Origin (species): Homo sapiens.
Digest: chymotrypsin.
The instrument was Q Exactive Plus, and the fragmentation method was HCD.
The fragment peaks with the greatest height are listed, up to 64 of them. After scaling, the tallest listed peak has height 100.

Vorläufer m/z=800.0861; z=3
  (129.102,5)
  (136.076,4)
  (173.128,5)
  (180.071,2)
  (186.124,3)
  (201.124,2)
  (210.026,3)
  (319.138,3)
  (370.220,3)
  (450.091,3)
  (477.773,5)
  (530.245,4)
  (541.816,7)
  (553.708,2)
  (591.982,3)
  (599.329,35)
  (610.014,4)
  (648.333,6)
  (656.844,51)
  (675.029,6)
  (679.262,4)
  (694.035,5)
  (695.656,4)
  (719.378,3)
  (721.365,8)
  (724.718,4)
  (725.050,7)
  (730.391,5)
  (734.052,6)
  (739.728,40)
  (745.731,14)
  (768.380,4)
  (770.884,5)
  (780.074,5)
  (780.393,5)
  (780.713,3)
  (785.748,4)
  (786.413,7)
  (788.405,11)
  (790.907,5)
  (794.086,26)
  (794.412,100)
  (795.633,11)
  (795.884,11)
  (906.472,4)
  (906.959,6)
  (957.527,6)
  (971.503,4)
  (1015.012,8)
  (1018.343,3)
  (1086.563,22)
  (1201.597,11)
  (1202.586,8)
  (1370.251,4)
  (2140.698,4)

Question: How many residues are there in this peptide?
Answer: The peptide has 20 residues.

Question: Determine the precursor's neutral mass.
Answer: (m/z − 1.00728) × 3 = 2397.236 Da.

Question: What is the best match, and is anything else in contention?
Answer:
  NVRSMPIRKDDEVQVVRGHY [confident]

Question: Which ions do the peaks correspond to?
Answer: y2 (319.14), y6 (730.39), y8 (957.53), y9 (1086.56), y10 (1201.60), y16(2+) (971.50), y17(2+) (1015.01), b3 (370.22), b8(2+) (477.77), b9(2+) (541.82), b10(2+) (599.33), b11(2+) (656.84), b12(2+) (721.37), b11-NH3(2+) (648.33), a2 (186.12), p-H2O(3+) (794.09), p-NH3(3+) (794.41), imm Y (136.08)

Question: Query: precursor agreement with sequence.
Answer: Using the theoretical m/z of 800.0851, one obtains an error of +1.2 ppm.